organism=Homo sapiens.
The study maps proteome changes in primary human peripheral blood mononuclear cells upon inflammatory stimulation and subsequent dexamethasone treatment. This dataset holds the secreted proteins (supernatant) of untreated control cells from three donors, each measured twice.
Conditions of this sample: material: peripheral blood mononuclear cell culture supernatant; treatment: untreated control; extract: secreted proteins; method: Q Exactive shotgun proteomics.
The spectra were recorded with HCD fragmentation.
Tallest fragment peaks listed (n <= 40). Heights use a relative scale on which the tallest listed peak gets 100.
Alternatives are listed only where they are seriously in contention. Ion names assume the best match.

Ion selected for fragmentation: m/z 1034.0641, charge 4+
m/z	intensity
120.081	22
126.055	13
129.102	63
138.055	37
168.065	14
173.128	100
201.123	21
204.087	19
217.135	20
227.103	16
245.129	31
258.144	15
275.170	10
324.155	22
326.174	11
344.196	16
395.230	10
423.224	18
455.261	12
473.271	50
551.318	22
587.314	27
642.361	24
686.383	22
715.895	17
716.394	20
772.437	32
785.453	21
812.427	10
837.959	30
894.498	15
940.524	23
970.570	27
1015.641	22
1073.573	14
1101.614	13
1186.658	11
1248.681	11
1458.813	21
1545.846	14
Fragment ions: y2 +QK 275.170, y4 +PT 473.271, y5 +N 587.314, y6 +V 686.383, y7 +V 785.453, y9 +GK 970.570, y10 +M 1101.614, y11 +F 1248.681, y13 +PL 1458.813, y14 +S 1545.846, y19 2+ 1073.573, b2 +SI 201.123, b4 +PP 395.230, y1-H2O 129.102, y2-NH3 258.144, y4-H2O 455.261, a2 173.128, int. PF-CO 217.135, int. PE 227.103, int. PF 245.129, int. PPE 324.155, int. PFV 344.196, int. PPEV 423.224, int. PPEVK 551.318, imm F 120.081
Possible peptides: {"SIPPEVKFNKPFVFLMIEQNTKSPLFMGKVVNPTQK": "90%"}
PTMs: none | Molecular formula: C193H306N46O50S2 | Monoisotopic mass: 4132.2257 Da | Mass error: +0.4 ppm | Matched intensity: 67% | Bonds covered: 13 of 35 | Taxon: Homo sapiens | Precursor neutral mass: 4132.227 Da | Order taken from the database: S1-I2, E5-I17, E18-K22, P24-L25, G28-K29, P33-T34, Q35-K36